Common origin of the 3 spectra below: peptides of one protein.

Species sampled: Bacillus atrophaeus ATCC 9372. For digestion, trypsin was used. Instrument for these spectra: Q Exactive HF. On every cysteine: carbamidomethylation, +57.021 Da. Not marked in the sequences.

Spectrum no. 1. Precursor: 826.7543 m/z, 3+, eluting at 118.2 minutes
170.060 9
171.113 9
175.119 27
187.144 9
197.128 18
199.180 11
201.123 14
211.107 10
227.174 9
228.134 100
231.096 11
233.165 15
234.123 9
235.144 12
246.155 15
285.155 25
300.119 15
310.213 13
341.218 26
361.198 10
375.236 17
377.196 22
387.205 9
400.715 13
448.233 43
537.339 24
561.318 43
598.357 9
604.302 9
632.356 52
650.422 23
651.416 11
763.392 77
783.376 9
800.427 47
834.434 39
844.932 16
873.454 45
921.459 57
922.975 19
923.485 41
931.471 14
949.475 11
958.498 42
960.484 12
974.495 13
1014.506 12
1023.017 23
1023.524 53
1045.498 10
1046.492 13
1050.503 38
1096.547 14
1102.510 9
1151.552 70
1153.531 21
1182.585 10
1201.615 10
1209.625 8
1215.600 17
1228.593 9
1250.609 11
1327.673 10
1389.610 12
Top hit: LNIPVISAGM(ox)DTVTESAMAIAMAR
Chance of being right: 99%
Explained peaks:
| m/z | ion |
|---|---|
| 175.12 | y1 |
| 246.16 | y2 |
| 377.20 | y3 |
| 448.23 | y4 |
| 561.32 | y5 |
| 632.36 | y6 |
| 763.39 | y7 |
| 834.43 | y8 |
| 921.46 | y9 |
| 1050.50 | y10 |
| 1151.55 | y11 |
| 1250.61 | y12 |
| 228.13 | b2 |
| 341.22 | b3 |
| 537.34 | b5 |
| 650.42 | b6 |
| 1327.67 | b13 |
| 211.11 | b2-NH3 |
| 197.13 | internal-PV |
| 201.12 | internal-IS |
| 231.10 | internal-TE |
| 310.21 | internal-IPV |
| 387.21 | internal-AMAI |

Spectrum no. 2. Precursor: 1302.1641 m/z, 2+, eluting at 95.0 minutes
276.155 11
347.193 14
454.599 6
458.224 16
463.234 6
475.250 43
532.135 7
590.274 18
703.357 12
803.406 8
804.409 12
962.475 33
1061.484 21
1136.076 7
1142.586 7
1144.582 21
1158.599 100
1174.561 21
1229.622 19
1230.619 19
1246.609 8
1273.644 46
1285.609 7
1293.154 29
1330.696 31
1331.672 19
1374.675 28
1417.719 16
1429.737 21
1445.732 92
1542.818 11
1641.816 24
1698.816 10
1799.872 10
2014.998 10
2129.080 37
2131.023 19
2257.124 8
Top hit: ISDVMTREELVTAPVGTTLDQAEK
Chance of being right: 99%
Explained peaks:
| m/z | ion |
|---|---|
| 276.16 | y2 |
| 347.19 | y3 |
| 475.25 | y4 |
| 590.27 | y5 |
| 703.36 | y6 |
| 804.41 | y7 |
| 962.48 | y9 |
| 1158.60 | y11 |
| 1229.62 | y12 |
| 1330.70 | y13 |
| 1429.74 | y14 |
| 1542.82 | y15 |
| 1144.58 | y21 2+ |
| 803.41 | b7 |
| 1061.48 | b9 |
| 1174.56 | b10 |
| 1273.64 | b11 |
| 1374.68 | b12 |
| 1445.73 | b13 |
| 2129.08 | b20 |
| 2257.12 | b21 |
| 458.22 | y4-NH3 |
| 1136.08 | y21-NH3 2+ |
| 1293.15 | precursor-H2O 2+ |
| 1230.62 | y12 iso1 |

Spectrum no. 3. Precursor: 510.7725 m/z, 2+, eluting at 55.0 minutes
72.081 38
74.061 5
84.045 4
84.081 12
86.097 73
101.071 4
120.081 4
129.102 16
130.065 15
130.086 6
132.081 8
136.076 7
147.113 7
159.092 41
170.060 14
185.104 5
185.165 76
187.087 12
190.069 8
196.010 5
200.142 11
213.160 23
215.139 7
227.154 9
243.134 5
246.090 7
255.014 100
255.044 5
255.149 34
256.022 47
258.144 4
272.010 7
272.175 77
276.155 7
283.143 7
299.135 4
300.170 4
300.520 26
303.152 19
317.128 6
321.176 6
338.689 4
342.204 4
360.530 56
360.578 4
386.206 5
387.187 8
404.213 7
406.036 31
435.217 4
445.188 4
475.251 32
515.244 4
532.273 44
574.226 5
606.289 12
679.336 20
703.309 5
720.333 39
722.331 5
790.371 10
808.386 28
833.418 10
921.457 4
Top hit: VIEFPNSSK
Chance of being right: 99%
Explained peaks:
| m/z | ion |
|---|---|
| 147.11 | y1 |
| 321.18 | y3 |
| 435.22 | y4 |
| 532.27 | y5 |
| 679.34 | y6 |
| 808.39 | y7 |
| 921.46 | y8 |
| 213.16 | b2 |
| 342.20 | b3 |
| 129.10 | y1-H2O |
| 130.09 | y1-NH3 |
| 515.24 | y5-NH3 |
| 790.37 | y7-H2O |
| 185.17 | a2 |
| 299.14 | internal-PNS |
| 72.08 | Imm-V |
| 84.05 | Imm-E-H2O |
| 84.08 | Imm-K-NH3 |
| 86.10 | Imm-L/I |
| 120.08 | Imm-F |
Likely interfering peptide: WINMAQEK [z=2] - y2 276.16, b2 300.17, y3 404.21, y4 475.25, y5 606.29, y6 720.33, y7 833.42

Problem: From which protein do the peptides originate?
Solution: Inosine-5'-monophosphate dehydrogenase (guaB, A0ABM5M3C1).

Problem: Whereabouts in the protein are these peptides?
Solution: LNIPVISAGMDTVTESAMAIAMAR (42-65), ISDVMTREELVTAPVGTTLDQAEK (153-176), VIEFPNSSK (207-215).

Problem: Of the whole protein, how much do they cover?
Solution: Coverage = 57/488 residues = 12%.